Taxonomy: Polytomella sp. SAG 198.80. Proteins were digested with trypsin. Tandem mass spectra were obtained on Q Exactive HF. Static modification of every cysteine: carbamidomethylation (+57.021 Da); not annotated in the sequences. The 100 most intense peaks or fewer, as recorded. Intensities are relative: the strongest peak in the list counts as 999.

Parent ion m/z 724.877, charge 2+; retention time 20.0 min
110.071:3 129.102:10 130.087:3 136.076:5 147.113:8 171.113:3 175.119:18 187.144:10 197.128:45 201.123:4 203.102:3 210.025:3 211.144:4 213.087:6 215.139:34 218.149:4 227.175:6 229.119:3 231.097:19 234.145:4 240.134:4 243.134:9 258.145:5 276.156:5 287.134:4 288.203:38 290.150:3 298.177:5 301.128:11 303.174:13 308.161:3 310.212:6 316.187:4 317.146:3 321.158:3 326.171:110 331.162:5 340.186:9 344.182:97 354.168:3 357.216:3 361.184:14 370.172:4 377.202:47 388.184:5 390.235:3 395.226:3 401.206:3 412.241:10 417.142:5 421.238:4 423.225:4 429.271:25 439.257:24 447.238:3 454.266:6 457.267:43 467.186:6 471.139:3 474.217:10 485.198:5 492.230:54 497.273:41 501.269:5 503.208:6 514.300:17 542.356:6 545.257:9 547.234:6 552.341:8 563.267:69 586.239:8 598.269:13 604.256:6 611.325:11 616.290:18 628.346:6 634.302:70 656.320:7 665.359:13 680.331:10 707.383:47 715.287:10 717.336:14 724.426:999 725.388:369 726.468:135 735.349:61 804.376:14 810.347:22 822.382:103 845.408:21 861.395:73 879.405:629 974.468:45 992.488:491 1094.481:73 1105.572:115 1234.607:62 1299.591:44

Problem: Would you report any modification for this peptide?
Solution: No reportable modification.

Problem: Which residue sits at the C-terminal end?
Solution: The residue is lysine (K).

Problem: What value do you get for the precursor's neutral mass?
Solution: 1447.739 Da; that is (m/z − 1.00728) times 2.

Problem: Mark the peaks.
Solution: [(129.102, "y1-H2O+"), (130.087, "y1-NH3+"), (147.113, "y1+"), (171.113, "internal LG"), (187.144, "a2+"), (197.128, "b2-H2O+"), (203.102, "internal TE-CO"), (213.087, "internal TE-H2O"), (215.139, "b2+"), (227.175, "internal IL"), (231.097, "internal TE"), (243.134, "internal EI"), (258.145, "y2-H2O+"), (276.156, "y2+"), (316.187, "a3+"), (317.146, "internal GSTA"), (326.171, "b3-H2O+"), (331.162, "internal STAA"), (344.182, "b3+"), (377.202, "y3+"), (429.271, "a4+"), (439.257, "b4-H2O+"), (457.267, "b4+"), (474.217, "y4-H2O+"), (492.230, "y4+"), (545.257, "y5-H2O+"), (552.341, "b5-H2O+"), (563.267, "y5+"), (616.290, "y6-H2O+"), (634.302, "y6+"), (717.336, "y7-H2O+"), (735.349, "y7+"), (804.376, "y8-H2O+"), (822.382, "y8+"), (861.395, "y9-H2O+"), (879.405, "y9+"), (992.488, "y10+"), (1105.572, "y11+"), (1234.607, "y12+")]

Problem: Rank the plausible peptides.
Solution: LTEILGSTAADTEK 0.99

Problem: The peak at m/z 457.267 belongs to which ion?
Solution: m/z 457.267 is identified as b4+, representing the first 4 residues (LTEI), charge 1+.

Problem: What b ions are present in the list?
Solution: b2, b3 and b4.

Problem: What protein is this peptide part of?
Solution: PCI domain-containing protein (PPAR00522_LOCUS5619, A0A7S0UQS6, Polytomella parva), residues 428 to 441.

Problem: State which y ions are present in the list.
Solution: y1, y2, y3, y4, y5, y6, y7, y8, y9, y10, y11 and y12.